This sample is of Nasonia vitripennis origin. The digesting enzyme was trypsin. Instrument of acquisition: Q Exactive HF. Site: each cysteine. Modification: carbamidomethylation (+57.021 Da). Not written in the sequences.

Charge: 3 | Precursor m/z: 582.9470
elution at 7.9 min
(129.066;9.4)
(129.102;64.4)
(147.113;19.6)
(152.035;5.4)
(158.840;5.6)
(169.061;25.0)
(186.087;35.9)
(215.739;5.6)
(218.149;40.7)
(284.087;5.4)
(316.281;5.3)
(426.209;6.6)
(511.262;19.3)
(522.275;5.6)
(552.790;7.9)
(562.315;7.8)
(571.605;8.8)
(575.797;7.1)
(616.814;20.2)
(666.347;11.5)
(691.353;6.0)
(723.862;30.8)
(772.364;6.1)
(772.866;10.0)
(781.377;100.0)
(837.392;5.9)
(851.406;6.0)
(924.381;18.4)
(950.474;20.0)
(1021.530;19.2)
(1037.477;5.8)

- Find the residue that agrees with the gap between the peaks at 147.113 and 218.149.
  Gap 71.036: alanine (A), residue mass 71.037.

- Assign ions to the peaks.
  147.113 y1, 218.149 y2, 562.315 y5, 691.353 y6, 552.790 y9++, 616.814 y10++, 666.347 y11++, 723.862 y12++, 781.377 y13++, 186.087 b2, 129.102 y1-H2O, 772.364 y13-H2O++, 772.866 y13-NH3++, 169.061 b2-NH3, 284.087 b3-NH3

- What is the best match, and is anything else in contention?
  {"GQDDVQRQEESKEAK": "almost certain, 99%"}